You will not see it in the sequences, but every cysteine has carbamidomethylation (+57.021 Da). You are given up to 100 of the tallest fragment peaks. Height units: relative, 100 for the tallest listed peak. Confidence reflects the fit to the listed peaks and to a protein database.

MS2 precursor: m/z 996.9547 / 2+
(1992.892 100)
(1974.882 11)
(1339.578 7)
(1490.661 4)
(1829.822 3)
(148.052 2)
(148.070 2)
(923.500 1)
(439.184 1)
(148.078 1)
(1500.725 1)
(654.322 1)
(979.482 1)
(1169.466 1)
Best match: YPIEHGIITNWDDM(diox)EK (speculative, 35%); or anything else (fair, 65%)
Neutral mass: 1991.895 Da
Annotation:
m/z 439.184: y3
m/z 1490.661: y12
m/z 1829.822: y15
m/z 923.500: b8
m/z 654.322: b11-NH3++
m/z 1992.892: p

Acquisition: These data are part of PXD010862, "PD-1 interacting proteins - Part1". Sample species: Mus musculus. Sample conditions: material: CD4+ effector T cells; extract: Strep-Tactin affinity purification of PD-1 complexes. Cleavage enzyme: trypsin. Mass spectrometer used: Orbitrap Fusion Lumos. Charge deconvolution was applied to those fragments whose charge was readable.